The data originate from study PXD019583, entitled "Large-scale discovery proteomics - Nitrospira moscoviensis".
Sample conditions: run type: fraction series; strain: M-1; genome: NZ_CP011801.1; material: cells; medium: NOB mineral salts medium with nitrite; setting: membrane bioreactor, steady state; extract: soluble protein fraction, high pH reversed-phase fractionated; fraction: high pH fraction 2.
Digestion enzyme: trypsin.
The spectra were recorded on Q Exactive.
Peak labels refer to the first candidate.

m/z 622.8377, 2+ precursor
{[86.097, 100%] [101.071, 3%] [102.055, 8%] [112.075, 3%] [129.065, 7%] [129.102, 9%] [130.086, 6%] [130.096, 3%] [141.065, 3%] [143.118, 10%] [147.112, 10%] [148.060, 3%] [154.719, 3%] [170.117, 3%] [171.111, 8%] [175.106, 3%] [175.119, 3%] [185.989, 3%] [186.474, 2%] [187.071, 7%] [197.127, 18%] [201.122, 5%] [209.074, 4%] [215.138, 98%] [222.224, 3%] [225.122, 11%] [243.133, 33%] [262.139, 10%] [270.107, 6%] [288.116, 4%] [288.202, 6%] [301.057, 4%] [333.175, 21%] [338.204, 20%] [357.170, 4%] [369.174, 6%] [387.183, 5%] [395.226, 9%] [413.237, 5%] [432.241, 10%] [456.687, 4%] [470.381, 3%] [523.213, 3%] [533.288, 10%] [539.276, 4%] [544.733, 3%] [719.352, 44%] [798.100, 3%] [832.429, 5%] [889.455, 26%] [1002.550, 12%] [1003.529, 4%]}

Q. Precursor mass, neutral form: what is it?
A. Evaluating 2 × (m/z − 1.00728) gives 1243.661 Da.

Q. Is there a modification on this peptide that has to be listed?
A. No modifications to list.

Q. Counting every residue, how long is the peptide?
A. Residues: 12.

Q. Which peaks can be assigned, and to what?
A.
86.097,L/I immonium
102.055,a1
129.102,y1-H2O
130.086,y1-NH3
143.118,LG-CO internal
147.112,y1
171.111,LG internal
187.071,GE internal
201.122,TV internal
215.138,a2
225.122,b2-H2O
243.133,b2
262.139,y2
270.107,GET-H2O internal
288.116,GET internal
333.175,y3
338.204,b3-H2O
387.183,GETV internal
395.226,b4-H2O
413.237,b4
432.241,y4
533.288,y5
719.352,y7
832.429,y8
889.455,y9
1002.550,y10

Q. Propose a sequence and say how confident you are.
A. EILGIGETVADK - confident, 99%

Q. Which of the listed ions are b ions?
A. b2 and b4.

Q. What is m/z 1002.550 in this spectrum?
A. Peak at m/z 1002.550, assigned y10: the last 10 residues (LGIGETVADK), charge 1+.